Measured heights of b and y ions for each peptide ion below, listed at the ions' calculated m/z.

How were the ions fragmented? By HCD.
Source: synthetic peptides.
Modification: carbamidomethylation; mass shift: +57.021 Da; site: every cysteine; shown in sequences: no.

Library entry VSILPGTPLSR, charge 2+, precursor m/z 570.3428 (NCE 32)
187.108|5.0 [b2]
300.192|13.0 [b3]
364.208|14.0 [y7^2]
413.276|3.0 [b4]
420.751|3.0 [y8^2]
472.288|4.0 [y4]
573.336|1.0 [y5]
630.357|5.0 [y6]
727.410|100.0 [y7]
840.494|9.0 [y8]
953.578|2.0 [y9]
1040.610|2.0 [y10]

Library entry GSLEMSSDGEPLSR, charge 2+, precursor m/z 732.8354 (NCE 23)
175.119|6.0 [y1]
258.145|6.0 [b3]
262.151|11.0 [y2]
375.235|1.0 [y3]
387.187|35.0 [b4]
472.288|83.0 [y4]
474.225|4.0 [y9^2]
518.228|26.0 [b5]
539.745|6.0 [y10^2]
601.330|7.0 [y5]
604.267|14.0 [y11^2]
605.260|15.0 [b6]
658.352|32.0 [y6]
660.809|17.0 [y12^2]
692.292|5.0 [b7]
773.379|29.0 [y7]
807.319|10.0 [b8]
860.411|54.0 [y8]
864.340|3.0 [b9]
947.443|100.0 [y9]
993.383|30.0 [b10]
1078.483|67.0 [y10]
1203.520|5.0 [b12]
1207.526|20.0 [y11]
1290.552|2.0 [b13]
1320.610|1.0 [y12]

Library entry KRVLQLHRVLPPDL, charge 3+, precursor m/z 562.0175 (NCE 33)
132.102|21.0 [y1]
247.129|1.0 [y2]
285.203|1.0 [b2]
344.182|12.0 [y3]
441.234|31.0 [y4]
516.333|20.0 [b8^2]
565.867|24.0 [b9^2]
622.409|100.0 [b10^2]
625.414|2.0 [b5]
670.935|5.0 [b11^2]
738.498|1.0 [b6]
776.975|54.0 [b13^2]

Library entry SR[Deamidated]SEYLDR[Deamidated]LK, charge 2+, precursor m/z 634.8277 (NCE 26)
147.113|9.0 [y1]
245.124|37.0 [b2]
260.197|8.0 [y2]
332.156|10.0 [b3]
404.732|1.0 [y6^2]
417.282|7.0 [y3]
461.199|3.0 [b4]
512.769|11.0 [y8^2]
532.309|21.0 [y4]
591.312|2.0 [y9^2]
624.262|1.0 [b5]
645.393|27.0 [y5]
808.456|35.0 [y6]
937.499|18.0 [y7]
1024.531|100.0 [y8]

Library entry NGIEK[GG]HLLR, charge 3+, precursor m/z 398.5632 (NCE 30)
172.072|26.0 [b2]
175.119|39.0 [y1]
201.147|2.0 [y3^2]
269.677|21.0 [y4^2]
285.156|7.0 [b3]
288.203|42.0 [y2]
390.746|22.0 [y5^2]
401.287|60.0 [y3]
455.267|40.0 [y6^2]
511.809|47.0 [y7^2]
538.346|88.0 [y4]
540.320|100.0 [y8^2]
780.484|17.0 [y5]
909.526|22.0 [y6]

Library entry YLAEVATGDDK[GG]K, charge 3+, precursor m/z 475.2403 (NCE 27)
147.113|11.0 [y1]
195.129|3.0 [y2^2]
277.155|44.0 [b2]
310.156|9.0 [y4^2]
338.667|6.0 [y5^2]
348.192|14.0 [b3]
389.190|26.0 [y6^2]
389.251|35.0 [y2]
424.709|6.0 [y7^2]
474.243|7.0 [y8^2]
477.234|23.0 [b4]
504.278|24.0 [y3]
538.765|4.0 [y9^2]
574.283|9.0 [y10^2]
576.303|25.0 [b5]
619.305|38.0 [y4]
630.825|4.0 [y11^2]
647.340|16.0 [b6]
676.326|100.0 [y5]
777.374|86.0 [y6]
848.411|50.0 [y7]
947.479|18.0 [y8]
1076.522|2.0 [y9]